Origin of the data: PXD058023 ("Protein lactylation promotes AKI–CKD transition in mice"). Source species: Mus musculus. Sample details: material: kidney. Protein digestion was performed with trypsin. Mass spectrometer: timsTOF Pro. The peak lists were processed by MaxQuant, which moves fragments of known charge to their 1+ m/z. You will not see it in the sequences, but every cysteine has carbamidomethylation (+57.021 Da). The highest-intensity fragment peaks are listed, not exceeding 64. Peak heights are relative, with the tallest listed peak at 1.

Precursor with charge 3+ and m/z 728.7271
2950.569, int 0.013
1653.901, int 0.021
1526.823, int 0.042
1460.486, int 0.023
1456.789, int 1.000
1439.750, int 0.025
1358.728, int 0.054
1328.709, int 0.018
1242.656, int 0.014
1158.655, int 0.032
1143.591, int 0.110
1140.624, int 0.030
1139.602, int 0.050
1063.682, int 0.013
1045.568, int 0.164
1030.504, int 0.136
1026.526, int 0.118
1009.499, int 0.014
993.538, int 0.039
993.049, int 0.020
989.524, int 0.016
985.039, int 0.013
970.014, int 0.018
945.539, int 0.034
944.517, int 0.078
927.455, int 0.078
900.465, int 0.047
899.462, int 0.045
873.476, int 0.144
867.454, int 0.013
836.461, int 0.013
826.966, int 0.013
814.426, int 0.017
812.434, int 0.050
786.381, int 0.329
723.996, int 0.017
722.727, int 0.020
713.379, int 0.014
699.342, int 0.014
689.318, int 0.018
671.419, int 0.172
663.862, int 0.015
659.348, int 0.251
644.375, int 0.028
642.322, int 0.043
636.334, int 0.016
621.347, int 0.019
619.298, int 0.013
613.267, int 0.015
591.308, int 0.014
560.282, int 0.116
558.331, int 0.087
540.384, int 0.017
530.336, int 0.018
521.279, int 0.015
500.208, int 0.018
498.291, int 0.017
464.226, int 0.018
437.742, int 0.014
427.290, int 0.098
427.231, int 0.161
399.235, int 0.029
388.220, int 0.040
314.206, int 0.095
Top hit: AQQVSQGLDVLTAK[+86.0368]VENAAR
Confidence in the match: very likely, 90%
Modified residues: hydroxyisobutyrylation on K14
Chemical formula: C92H158N28O33
Calculated monoisotopic mass: 2183.1546 Da
Mass error: +2.2 ppm
Matched intensity: 38%
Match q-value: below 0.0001
Protein's organism: Mus musculus
Interpreted peaks:
560.282  y5
659.348  y6
873.476  y7
944.517  y8
1045.568  y9
1158.655  y10
993.049  y18²⁺
427.231  b4
642.322  b6
699.342  b7
812.434  b8
927.455  b9
1026.526  b10
1139.602  b11
970.014  b18²⁺
1653.901  y15-NH3
1009.499  b10-NH3
399.235  a4
899.462  a9
722.727  prec-H2O³⁺
314.206  internal VLT
900.465  a9 13C